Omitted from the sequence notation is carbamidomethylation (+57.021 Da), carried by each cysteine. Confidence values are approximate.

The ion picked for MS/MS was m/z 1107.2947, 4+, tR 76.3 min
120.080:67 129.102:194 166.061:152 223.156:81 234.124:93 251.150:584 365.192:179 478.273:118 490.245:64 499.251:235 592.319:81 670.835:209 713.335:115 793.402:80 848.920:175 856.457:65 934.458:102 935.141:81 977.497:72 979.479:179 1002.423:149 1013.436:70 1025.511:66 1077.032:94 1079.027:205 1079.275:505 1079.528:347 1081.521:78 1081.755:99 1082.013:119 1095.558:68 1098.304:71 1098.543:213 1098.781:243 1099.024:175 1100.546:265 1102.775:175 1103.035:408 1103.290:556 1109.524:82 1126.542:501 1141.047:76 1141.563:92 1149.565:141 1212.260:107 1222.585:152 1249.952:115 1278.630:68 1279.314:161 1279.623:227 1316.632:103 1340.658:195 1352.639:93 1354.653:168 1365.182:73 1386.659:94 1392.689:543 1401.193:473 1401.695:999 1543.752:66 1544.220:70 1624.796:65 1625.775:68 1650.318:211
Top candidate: LHNLNSNWFPEGSKPFIYQEVIDLGGEPIKSSDYFGNGR at M+1 - 90%
Modifications: none
Chemical formula: C202H294N52O61
Calculated monoisotopic mass: 4424.1502 Da
Intensity explained: 67%
Observed mass: 4425.150 Da (M+1 peak)
Residues whose order the peaks leave open: L1-H2, S6-N7, P10-E11, G12-K14, P15-I17, E20-D23, L24-E27, P28-K30, S31-D33, Y34-R39
Peak assignments: 713.335 = y6, 1002.423 = y9, 1340.658 = y12, 670.835 = y12^2+, 848.920 = y16^2+, 1077.032 = y20^2+, 1141.047 = y21^2+, 1222.585 = y22^2+, 1401.193 = y25^2+, 934.458 = y25^3+, 1650.318 = y30^2+, 1100.546 = y30^3+, 1149.565 = y31^3+, 1278.630 = y34^3+, 1316.632 = y35^3+, 251.150 = b2, 365.192 = b3, 478.273 = b4, 592.319 = b5, 793.402 = b7, 979.479 = b8, 490.245 = b8^2+, 1126.542 = b9, 1352.639 = b11, 1624.796 = b14, 1365.182 = b23^2+, 1392.689 = y25-17^2+, 1109.524 = b9-17, 223.156 = a2, 1098.543 = a9, 1102.775 = p-17^4+, 499.251 = internal PEGSK, 120.080 = imm. F, 1103.035 = p-17^4+ 13C, 1103.290 = p-17^4+ 13C2, 1401.695 = y25^2+ 13C

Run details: The sample derives from Homo sapiens. Protease: trypsin. Tandem mass spectra were obtained by HCD.